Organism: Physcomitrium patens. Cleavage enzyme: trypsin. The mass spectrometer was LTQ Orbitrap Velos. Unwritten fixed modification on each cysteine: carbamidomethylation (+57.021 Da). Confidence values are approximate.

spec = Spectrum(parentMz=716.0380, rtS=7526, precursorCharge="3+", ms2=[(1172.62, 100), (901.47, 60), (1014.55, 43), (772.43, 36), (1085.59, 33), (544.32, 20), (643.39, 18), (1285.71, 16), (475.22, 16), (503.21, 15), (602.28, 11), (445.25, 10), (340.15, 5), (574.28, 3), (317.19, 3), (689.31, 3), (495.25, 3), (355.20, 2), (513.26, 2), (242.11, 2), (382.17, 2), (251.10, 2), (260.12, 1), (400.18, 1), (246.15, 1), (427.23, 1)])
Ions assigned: y2 +AR (246.15) | y3 +A (317.19) | y4 +Q (445.25) | y5 +V (544.32) | y6 +V (643.39) | y7 +E (772.43) | y8 +E (901.47) | y9 +L (1014.55) | y10 +A (1085.59) | y11 +S (1172.62) | y12 +I (1285.71) | b3 +(pyro)-QLD (340.15) | b4 +Y (503.21) | b5 +V (602.28) | b6 +S (689.31) | a4 (475.22) | a5 (574.28) | int SAT-H2O (242.11) | int SAT (260.12)
Possible sequences:
- (pyro)-QLDYVSATISALEEVVQAAR [confident, 99%]
Formula: C94H152N24O33
Calculated mass: 2145.0954 Da
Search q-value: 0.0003
Protein match: (S)-2-hydroxy-acid oxidase (LOC112296042, A9SRU3)
Location: 261-280
Protein's organism: Physcomitrium patens
Precursor neutral mass: 2145.092 Da
Order not shown by the fragments: Q1-D3, A7-T8, A19-R20